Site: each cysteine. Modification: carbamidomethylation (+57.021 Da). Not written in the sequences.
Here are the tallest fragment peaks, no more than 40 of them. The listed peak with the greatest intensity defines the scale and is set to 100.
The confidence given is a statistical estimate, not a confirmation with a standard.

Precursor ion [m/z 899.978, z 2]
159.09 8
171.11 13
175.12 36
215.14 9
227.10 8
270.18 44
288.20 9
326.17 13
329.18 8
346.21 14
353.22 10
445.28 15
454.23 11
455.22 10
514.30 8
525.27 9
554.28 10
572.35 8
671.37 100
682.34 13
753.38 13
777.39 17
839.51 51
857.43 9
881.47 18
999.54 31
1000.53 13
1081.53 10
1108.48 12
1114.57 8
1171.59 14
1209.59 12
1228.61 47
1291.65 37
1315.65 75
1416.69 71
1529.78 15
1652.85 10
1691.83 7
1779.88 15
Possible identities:
1) IGVLTSGGDCPGLNAVIR [high, 99%]
Modifications: only the fixed ones; Theoretical neutral mass: 1797.9407 Da; Intensity explained: 53%; Bond coverage: 12 of 17; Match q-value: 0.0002; Organism: Streptomyces rimosus; Observed mass: 1797.941 Da; Order taken from the database: I1-G2, P11-L13, N14-V16
Peak labels:
159.09 8 ?
171.11 13 b2
175.12 36 y1
215.14 9 internal LT
227.10 8 ?
270.18 44 b3
288.20 9 y2
326.17 13 ?
329.18 8 ?
346.21 14 ?
353.22 10 ?
445.28 15 ?
454.23 11 ?
455.22 10 ?
514.30 8 ?
525.27 9 ?
554.28 10 ?
572.35 8 y5
671.37 100 ?
682.34 13 ?
753.38 13 ?
777.39 17 ?
839.51 51 y8
857.43 9 ?
881.47 18 ?
999.54 31 y9
1000.53 13 ?
1081.53 10 ?
1108.48 12 ?
1114.57 8 y10
1171.59 14 y11
1209.59 12 b13-H2O
1228.61 47 y12
1291.65 37 ?
1315.65 75 y13
1416.69 71 y14
1529.78 15 y15
1652.85 10 ?
1691.83 7 ?
1779.88 15 ?

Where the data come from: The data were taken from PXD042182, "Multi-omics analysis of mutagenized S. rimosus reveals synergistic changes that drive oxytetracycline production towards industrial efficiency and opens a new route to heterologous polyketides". The sample derives from Streptomyces rimosus subsp. rimosus. Sample details: material: cells. Enzyme used for proteolysis: trypsin. Recorded on Q Exactive HF. Processing: isotope clusters collapsed and converted to charge 1; other peaks left as measured.